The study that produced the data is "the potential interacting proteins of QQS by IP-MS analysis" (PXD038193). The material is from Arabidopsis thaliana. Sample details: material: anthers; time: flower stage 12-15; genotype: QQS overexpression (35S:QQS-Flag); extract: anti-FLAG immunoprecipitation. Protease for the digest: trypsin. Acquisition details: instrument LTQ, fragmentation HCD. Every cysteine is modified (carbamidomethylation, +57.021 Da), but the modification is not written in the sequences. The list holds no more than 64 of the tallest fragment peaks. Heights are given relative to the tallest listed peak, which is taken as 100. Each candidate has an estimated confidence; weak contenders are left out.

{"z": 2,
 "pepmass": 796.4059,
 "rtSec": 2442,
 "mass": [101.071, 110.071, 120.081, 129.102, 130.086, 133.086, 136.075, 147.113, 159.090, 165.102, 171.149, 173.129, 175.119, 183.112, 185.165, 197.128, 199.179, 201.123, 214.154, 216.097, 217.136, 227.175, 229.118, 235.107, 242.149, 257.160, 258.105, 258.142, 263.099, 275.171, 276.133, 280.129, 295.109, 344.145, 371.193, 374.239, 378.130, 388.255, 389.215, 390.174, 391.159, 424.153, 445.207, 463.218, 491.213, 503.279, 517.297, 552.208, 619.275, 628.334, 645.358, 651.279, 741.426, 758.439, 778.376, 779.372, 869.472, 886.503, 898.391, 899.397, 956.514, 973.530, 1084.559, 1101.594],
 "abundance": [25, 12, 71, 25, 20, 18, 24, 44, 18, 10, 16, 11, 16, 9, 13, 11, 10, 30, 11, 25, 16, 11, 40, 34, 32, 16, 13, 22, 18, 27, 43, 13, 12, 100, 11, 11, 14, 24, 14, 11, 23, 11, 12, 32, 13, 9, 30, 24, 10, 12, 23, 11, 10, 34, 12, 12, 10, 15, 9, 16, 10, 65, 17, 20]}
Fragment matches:
ion	m/z
y1	147.113
y2	275.171
y3	388.255
y4	517.297
y5	645.358
y6	758.439
y7	886.503
y8	973.530
y9	1101.594
b2	229.118
b3	344.145
b4	491.213
b5	619.275
y1-H2O	129.102
y1-NH3	130.086
y2-H2O	257.160
y2-NH3	258.142
y5-NH3	628.334
y7-NH3	869.472
y9-NH3	1084.559
a2	201.123
a4	463.218
internal QL-CO	214.154
internal QS	216.097
internal QL	242.149
internal FQ	276.133
internal LQE	371.193
internal DDF	378.130
internal DFQ	391.159
imm(Q)	101.071
imm(F)	120.081
Peptide call: LDDFQSQLQELQK
Reliability: high
Molecular formula: C69H110N18O25
Error: +5.2 ppm
Intensity explained: 66%
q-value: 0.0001
Source protein: 65-kDa microtubule-associated protein 1 (MAP65-1, Q9FLP0)
Residues: 160-172
Taxon: Arabidopsis thaliana
Order taken from the database: L1-D2